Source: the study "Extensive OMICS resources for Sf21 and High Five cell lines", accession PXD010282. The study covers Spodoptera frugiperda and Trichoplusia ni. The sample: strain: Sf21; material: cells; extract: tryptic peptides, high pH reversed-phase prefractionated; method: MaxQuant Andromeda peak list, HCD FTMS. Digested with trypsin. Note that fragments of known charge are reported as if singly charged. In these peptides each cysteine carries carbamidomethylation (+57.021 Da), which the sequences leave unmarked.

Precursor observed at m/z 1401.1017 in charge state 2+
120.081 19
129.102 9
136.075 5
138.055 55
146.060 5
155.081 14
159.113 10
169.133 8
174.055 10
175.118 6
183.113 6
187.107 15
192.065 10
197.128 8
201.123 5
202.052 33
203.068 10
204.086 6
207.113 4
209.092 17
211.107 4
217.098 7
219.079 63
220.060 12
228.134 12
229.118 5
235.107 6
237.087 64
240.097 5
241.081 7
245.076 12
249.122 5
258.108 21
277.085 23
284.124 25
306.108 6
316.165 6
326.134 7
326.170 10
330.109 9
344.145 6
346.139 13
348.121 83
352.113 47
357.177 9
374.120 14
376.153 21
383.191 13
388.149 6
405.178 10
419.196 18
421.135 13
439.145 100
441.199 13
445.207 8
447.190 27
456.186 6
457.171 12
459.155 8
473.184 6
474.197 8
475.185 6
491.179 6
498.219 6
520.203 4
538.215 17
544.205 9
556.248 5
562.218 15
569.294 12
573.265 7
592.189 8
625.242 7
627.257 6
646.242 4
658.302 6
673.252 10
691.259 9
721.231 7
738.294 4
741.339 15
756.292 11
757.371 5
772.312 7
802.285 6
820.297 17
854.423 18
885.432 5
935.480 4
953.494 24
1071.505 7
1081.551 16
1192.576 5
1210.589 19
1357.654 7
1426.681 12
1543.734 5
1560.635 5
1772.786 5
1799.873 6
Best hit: AM(+15.99)EVDEEPVEDKGDIVQEFSVSDW(+31.99) (0.90)
Modified residues: oxidation on M2 and dioxidation on W24
Calculated monoisotopic mass: 2800.1909 Da
Error: -0.7 ppm
Explained intensity: 54%
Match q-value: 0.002
Fragment annotation: {"439.145": "y3", "348.121": "b3", "237.087": "y1", "219.079": "b2", "352.113": "y2", "447.190": "b4", "284.124": "b3-CH4SO", "376.153": "int(M(+15.99)EV)", "120.081": "imm F", "419.196": "a4", "538.215": "y4", "820.297": "b7", "562.218": "b5", "155.081": "b2-CH4SO", "374.120": "int(DEE)", "383.191": "b4-CH4SO", "441.199": "int(PVED)", "421.135": "y3-H2O", "569.294": "int(PVEDK)", "326.170": "int(EPV)", "405.178": "int(QEF)", "673.252": "b6-H2O", "691.259": "b6", "330.109": "b3-H2O", "544.205": "b5-H2O", "357.177": "int(VQE)", "326.134": "int(EVD-H2O)", "772.312": "y6", "625.242": "y5", "627.257": "b6-CH4SO", "344.145": "int(EVD)", "802.285": "b7-H2O", "491.179": "int(M(+15.99)EVD)", "473.184": "int(EVDE)", "498.219": "b5-CH4SO", "1560.635": "b14", "1772.786": "b16", "520.203": "y4-H2O"}